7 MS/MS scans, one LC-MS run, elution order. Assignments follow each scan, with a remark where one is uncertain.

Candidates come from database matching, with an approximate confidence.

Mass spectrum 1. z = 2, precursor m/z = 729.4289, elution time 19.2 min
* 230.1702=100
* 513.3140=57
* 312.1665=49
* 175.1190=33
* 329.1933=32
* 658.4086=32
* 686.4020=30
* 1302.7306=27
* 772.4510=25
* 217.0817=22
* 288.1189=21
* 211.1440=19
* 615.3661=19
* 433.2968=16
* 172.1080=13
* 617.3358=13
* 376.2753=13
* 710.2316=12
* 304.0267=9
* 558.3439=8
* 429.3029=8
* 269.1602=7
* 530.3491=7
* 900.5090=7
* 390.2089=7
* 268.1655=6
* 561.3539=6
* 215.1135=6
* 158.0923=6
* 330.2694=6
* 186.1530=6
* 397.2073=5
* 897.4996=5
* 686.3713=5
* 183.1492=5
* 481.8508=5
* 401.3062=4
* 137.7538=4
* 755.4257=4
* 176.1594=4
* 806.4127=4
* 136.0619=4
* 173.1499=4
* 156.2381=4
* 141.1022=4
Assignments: whole tag (230.1702), a1 (330.2694), y1 (376.2753), a2 (401.3062), b2 (429.3029), y2 (433.2968), a3 (530.3491), b3 (558.3439), y3 (561.3539), b4 (615.3661), a5 (658.4086), b5 (686.4020), y5-NH3 (755.4257), y5 (772.4510), b7 (897.4996), y7 (900.5090)
ID: K[TMT6plex]AEGAPNQGK[TMT6plex] (65%); [TMT6plex]-KAEGAPNQGK[TMT6plex] (30%)
Protein: Ribosome-binding protein 1 (Rrbp1, Q99PL5)
Location: 772-781
Neutral mass: 1456.843 Da

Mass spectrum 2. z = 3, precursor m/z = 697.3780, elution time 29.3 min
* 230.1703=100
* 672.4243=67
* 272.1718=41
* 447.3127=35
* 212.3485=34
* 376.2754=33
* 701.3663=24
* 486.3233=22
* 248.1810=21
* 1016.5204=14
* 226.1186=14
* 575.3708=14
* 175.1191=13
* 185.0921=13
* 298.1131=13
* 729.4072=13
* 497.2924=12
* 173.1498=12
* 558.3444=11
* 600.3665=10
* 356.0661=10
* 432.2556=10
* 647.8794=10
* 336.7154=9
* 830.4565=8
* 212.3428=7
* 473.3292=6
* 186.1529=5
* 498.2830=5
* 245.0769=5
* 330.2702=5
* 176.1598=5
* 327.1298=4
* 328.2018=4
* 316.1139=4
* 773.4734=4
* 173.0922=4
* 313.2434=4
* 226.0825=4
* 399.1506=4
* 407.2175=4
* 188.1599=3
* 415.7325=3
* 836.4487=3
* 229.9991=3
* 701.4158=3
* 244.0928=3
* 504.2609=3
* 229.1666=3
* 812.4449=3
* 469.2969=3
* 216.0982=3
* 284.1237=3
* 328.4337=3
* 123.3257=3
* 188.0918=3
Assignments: whole tag (230.1703), int. ADE (316.1139), y4-NH3^2+ (328.2018), a1 (330.2702), y4^2+ (336.7154), y1 (376.2754), b5-NH3^2+ (407.2175), b5^2+ (415.7325), y2 (447.3127), b2-NH3 (469.2969), b2 (486.3233), y3-NH3 (558.3444), y3 (575.3708), b3 (600.3665), y4 (672.4243), a4 (701.4158), b4 (729.4072), y5 (773.4734), b5-H2O (812.4449), b5 (830.4565), b7 (1016.5204)
ID: K[TMT6plex]QNETADEATTPQAK[TMT6plex] (90%); [TMT6plex]-KQNETADEATTPQAK[TMT6plex] (10%)
Calculated mass: 2089.1057 Da
Protein: Nucleolar and coiled-body phosphoprotein 1 (Nolc1, E9Q5C9)
Location: 590-604
Neutral mass: 2089.112 Da
Stretches of unproven order: K1-Q2, A6-D7, E8-T10

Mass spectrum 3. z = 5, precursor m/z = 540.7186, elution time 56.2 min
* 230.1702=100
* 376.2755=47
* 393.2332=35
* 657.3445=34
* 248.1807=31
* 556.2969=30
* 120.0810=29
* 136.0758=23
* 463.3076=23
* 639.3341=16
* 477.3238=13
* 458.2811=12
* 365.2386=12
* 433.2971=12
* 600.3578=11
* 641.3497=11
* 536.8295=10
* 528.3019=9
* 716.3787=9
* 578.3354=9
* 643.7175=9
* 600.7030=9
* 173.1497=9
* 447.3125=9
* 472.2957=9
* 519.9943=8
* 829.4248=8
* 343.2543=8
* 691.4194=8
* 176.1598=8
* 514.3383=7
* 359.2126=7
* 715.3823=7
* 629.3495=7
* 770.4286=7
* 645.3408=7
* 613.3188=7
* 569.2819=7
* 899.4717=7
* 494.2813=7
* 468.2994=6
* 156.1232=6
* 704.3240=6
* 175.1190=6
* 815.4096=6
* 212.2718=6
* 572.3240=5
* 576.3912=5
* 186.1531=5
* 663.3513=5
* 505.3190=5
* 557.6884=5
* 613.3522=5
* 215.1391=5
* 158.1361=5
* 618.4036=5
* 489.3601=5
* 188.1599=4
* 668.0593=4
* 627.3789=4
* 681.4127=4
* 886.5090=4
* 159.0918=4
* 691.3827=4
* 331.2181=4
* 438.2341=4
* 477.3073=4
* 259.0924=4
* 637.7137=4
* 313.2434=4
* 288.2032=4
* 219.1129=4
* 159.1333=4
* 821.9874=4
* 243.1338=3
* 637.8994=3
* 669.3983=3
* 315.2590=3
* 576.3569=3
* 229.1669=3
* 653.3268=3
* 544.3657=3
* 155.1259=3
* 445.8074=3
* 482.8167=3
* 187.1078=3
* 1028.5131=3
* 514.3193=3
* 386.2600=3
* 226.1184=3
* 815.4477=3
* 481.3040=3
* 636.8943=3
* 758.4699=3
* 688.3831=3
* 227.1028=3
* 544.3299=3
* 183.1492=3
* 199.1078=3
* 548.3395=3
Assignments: imm(Y) (136.0758), whole tag (230.1702), a1 (365.2386), y1 (376.2755), b1 (393.2332), y2 (463.3076), y4^2+ (468.2994), y6^3+ (477.3073), y7^3+ (519.9943), a2 (528.3019), y5^2+ (536.8295), b2 (556.2969), y8^3+ (557.6884), y3 (578.3354), y9^3+ (600.7030), a3 (629.3495), b3-H2O (639.3341), y10^3+ (643.7175), b3 (657.3445), y11^3+ (681.4127), b4 (770.4286), b5 (899.4717), b6 (1028.5131)
ID: [TMT6plex]-YYTLEEIQK[TMT6plex]HK[TMT6plex]DSK[TMT6plex] isolated at M+1 (99%)
Calculated mass: 2697.5513 Da
Protein: Cytochrome b5 (Cyb5a, P56395)
Location: 11-24
Neutral mass: 2698.557 Da (M+1 peak)
Stretches of unproven order: none

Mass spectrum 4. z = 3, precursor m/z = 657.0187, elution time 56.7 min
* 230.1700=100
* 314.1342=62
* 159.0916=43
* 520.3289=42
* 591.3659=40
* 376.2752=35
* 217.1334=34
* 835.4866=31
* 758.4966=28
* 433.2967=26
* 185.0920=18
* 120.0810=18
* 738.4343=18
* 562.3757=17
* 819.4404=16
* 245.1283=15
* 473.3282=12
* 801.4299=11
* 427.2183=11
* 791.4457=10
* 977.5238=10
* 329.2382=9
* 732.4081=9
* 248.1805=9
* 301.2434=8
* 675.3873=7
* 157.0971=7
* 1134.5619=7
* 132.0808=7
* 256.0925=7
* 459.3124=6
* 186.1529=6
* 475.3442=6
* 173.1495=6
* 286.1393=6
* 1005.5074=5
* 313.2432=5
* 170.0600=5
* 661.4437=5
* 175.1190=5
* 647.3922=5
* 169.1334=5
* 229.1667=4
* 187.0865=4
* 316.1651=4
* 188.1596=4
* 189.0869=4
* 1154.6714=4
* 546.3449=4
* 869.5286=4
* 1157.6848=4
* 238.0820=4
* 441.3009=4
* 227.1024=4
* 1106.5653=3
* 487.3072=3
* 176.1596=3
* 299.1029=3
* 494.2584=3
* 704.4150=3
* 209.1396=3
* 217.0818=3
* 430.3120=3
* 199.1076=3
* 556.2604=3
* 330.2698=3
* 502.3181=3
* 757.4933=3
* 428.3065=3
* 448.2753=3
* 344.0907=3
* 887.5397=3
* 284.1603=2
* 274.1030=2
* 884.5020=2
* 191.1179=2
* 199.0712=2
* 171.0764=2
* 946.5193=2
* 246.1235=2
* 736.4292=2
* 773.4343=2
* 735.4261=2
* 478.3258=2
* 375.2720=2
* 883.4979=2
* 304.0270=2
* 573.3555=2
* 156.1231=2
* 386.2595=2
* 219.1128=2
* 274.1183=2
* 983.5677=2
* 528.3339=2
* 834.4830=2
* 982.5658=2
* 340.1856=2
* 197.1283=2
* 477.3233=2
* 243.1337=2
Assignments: imm(F) (120.0810), imm(W) (159.0916), whole tag (230.1700), int. SEG-H2O (256.0925), int. SEG (274.1030), int. PFA (316.1651), a1 (330.2698), y1 (376.2752), y2 (433.2967), b2-H2O (441.3009), b2 (459.3124), b7-H2O^2+ (494.2584), y3-H2O (502.3181), y3 (520.3289), b3-H2O (528.3339), b3 (546.3449), y4-H2O (573.3555), y4 (591.3659), a4 (647.3922), b4 (675.3873), a5 (704.4150), b5 (732.4081), y5 (738.4343), a6 (791.4457), b6-H2O (801.4299), b6 (819.4404), y6 (835.4866), y7-H2O (946.5193), a8 (1106.5653), b8 (1134.5619)
ID: K[TMT6plex]TSEGSWEPFASGK[TMT6plex] (98%)
Calculated mass: 1968.0358 Da
Protein: Transthyretin (Ttr, P07309)
Location: 55-68
Neutral mass: 1968.034 Da
Stretches of unproven order: K1-T2, W7-E8

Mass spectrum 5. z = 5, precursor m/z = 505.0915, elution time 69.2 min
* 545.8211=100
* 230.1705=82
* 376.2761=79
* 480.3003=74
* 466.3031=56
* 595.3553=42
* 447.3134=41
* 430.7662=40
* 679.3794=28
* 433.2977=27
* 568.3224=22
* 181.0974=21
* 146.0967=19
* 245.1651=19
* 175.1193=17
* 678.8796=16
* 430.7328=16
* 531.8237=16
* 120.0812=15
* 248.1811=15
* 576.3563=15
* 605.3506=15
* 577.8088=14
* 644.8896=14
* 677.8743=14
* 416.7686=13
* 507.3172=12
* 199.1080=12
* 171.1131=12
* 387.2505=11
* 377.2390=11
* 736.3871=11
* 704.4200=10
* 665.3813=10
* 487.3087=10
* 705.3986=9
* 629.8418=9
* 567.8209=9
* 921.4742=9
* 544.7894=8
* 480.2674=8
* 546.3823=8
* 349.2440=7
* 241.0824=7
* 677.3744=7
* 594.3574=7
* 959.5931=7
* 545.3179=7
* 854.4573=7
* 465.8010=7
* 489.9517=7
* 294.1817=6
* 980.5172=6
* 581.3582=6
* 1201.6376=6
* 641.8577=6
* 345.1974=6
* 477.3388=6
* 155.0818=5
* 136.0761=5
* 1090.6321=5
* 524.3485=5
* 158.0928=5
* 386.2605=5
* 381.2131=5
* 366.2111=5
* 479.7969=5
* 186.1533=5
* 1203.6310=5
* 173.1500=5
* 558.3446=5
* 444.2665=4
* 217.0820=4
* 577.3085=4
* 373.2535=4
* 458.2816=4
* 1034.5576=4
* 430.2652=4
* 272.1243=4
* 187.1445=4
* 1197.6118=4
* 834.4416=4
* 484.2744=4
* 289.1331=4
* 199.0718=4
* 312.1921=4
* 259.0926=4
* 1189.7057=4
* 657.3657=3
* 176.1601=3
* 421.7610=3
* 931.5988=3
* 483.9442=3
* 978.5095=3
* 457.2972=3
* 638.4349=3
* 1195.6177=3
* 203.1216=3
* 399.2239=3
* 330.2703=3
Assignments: whole tag (230.1705), int. PTL-H2O (294.1817), int. PTL (312.1921), y1 (376.2761), b3^2+ (387.2505), int. PTLS (399.2239), b4-H2O^2+ (421.7610), b4^2+ (430.7662), y2 (447.3134), b5^2+ (480.3003), b6^2+ (545.8211), y3-H2O (558.3446), y3 (576.3563), b7^2+ (595.3553), b8^2+ (644.8896), y10-H2O^2+ (657.3657), y4 (705.3986), y5 (834.4416), y6 (921.4742), a5 (931.5988), b5 (959.5931), y7 (1034.5576), b6 (1090.6321), b7 (1189.7057)
ID: [TMT6plex]-K[TMT6plex]GESVMVVPTLSEEEAK[TMT6plex] isolated at M+1 (99%)
Calculated mass: 2519.4125 Da
Protein: Peroxiredoxin-6 (Prdx6, O08709)
Location: 183-199
Neutral mass: 2520.421 Da (M+1 peak)
Stretches of unproven order: K1-E3, P9-T10

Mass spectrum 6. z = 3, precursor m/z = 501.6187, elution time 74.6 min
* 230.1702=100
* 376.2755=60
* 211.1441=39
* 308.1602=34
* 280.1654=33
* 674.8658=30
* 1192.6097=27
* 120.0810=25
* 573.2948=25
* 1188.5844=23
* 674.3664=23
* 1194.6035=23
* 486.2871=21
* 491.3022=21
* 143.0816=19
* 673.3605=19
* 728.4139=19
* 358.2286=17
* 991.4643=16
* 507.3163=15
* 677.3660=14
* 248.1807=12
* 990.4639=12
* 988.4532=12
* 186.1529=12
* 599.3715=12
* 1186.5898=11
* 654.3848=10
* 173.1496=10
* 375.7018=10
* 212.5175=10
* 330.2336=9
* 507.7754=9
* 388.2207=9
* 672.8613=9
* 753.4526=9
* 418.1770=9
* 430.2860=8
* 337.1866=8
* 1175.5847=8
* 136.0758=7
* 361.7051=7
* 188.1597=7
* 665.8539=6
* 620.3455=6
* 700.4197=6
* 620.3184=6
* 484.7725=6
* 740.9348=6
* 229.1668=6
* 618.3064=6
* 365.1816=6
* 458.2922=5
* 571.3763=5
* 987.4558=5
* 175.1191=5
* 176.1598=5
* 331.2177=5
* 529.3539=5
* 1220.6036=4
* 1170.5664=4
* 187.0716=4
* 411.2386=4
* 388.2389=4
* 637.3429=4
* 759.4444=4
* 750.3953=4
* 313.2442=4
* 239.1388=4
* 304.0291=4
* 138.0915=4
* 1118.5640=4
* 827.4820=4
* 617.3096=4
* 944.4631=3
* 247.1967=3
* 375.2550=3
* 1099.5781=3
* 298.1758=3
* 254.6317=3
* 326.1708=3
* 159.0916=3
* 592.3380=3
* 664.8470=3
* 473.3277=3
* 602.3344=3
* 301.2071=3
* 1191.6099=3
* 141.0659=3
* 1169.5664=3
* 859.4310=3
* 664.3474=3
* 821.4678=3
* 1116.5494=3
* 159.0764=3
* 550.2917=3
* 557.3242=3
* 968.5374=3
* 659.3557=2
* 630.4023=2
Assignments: imm(F) (120.0810), whole tag (230.1702), a1 (330.2336), b1 (358.2286), y1 (376.2755), a2 (458.2922), b2 (486.2871), y2 (507.3163), a3 (571.3763), b3 (599.3715), y3 (654.3848), b4 (750.3953), y4 (753.4526)
ID: [TMT6plex]-QQLEVFMK[TMT6plex], carrying a sodium ion in place of a proton (+21.982 Da) at an undetermined site (90%)
Neutral mass: 1501.834 Da

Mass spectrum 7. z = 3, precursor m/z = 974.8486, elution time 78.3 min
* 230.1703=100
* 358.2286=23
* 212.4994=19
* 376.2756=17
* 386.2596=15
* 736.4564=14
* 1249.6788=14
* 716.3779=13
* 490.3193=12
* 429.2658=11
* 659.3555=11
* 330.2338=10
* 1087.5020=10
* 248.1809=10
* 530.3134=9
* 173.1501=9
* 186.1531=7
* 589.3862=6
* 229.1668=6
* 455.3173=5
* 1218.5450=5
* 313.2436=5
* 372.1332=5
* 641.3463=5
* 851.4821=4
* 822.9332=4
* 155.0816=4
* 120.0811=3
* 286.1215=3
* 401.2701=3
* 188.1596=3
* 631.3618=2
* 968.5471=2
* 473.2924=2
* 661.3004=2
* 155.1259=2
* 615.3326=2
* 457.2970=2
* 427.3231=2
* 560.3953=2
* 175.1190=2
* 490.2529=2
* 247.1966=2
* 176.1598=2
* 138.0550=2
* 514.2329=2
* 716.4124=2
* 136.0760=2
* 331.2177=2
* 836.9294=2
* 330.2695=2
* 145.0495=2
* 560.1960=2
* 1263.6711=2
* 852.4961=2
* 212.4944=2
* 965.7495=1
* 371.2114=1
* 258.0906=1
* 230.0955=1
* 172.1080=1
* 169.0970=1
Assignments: imm(F) (120.0811), int. GP (155.0816), int. PC[Carbamidomethyl]-CO (230.0955), whole tag (230.1703), int. PC[Carbamidomethyl] (258.0906), int. PGM (286.1215), a1 (330.2338), b1 (358.2286), int. PC[Carbamidomethyl]N (372.1332), y1 (376.2756), a2 (401.2701), int. PK[TMT6plex]-CO (427.3231), b2 (429.2658), int. PK[TMT6plex] (455.3173), y2-NH3 (473.2924), y2 (490.3193), int. PGMLD (514.2329), b3 (530.3134), y3 (589.3862), a4 (631.3618), b4-H2O (641.3463), b4 (659.3555), int. PGMLDF (661.3004), b5 (716.3779), y4 (736.4564), b11^2+ (836.9294), y5 (851.4821), y11^2+ (852.4961), b8 (1087.5020), b9 (1218.5450), y9 (1249.6788)
ID: [TMT6plex]-QATEGPC[Carbamidomethyl]NMPK[TMT6plex]PGMLDFVNK[TMT6plex] isolated at M+1 (99%)
Calculated mass: 2920.5218 Da
Protein: Enoyl-CoA delta isomerase 2 (Eci2, Q9WUR2)
Location: 69-88
Neutral mass: 2921.524 Da (M+1 peak)
Stretches of unproven order: P6-N8, P10-K11, P12-L15

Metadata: Species of origin: Mus musculus. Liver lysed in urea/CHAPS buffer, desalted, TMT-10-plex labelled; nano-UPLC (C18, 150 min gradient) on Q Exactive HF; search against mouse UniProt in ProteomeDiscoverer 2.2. The sample: material: liver. Digestion protease: trypsin. Instrument | Q Exactive HF.